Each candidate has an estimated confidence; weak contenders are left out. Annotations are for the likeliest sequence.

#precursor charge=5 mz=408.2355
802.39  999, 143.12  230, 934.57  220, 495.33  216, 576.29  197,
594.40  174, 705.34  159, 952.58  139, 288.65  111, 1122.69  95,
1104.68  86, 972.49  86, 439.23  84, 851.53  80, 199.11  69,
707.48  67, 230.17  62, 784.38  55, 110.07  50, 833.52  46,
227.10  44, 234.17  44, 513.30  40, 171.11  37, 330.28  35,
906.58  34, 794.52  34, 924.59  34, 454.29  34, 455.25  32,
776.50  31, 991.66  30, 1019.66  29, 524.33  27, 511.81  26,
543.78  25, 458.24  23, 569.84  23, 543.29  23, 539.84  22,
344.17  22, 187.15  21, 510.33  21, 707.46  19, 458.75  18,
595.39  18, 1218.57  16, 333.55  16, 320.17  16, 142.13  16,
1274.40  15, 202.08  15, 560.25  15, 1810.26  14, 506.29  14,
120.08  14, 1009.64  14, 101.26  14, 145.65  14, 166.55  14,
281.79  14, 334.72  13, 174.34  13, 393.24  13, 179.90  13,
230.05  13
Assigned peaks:
439.23 → y(3) +TYR
576.29 → y(4) +H
288.65 → y(4)^2
705.34 → y(5) +E
802.39 → y(6) +P
458.24 → y(7)^2 +I
972.49 → y(8) +G
543.29 → y(9)^2 +L
495.33 → b(2) +K[+229.1629]H
594.40 → b(3) +V
707.48 → b(4) +L
794.52 → b(5) +S
851.53 → b(6) +G
952.58 → b(7) +T
1122.69 → b(9) +LG
320.17 → y(2)-18
344.17 → y(5)-18^2
784.38 → y(6)-18
776.50 → b(5)-18
833.52 → b(6)-18
934.57 → b(7)-18
524.33 → b(8)-18^2
1104.68 → b(9)-18
330.28 → a(1)
924.59 → a(7)
143.12 → internal LG-28
171.11 → internal LG
199.11 → internal PE-28
227.10 → internal PE
110.07 → immonium H
230.17 → whole tag
Best hit: K[+229.1629]HVLSGTLGIPEHTYR [0.95]
Mass error: +2.0 ppm | Explained intensity: 83% | Cleavages seen: 12 of 15 | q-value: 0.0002 | Protein: Thy-1 membrane glycoprotein (Thy1, P01831) | Protein positions: 61-76 | Protein's organism: Mus musculus | Stretches of unproven order: K1-H2, T14-R16

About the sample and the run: In terms of species, the sample is from Mus musculus. The enzyme used for digestion was trypsin. Instrument | LTQ Orbitrap Velos. Fragments with a clear isotope pattern were recalculated as singly charged ions.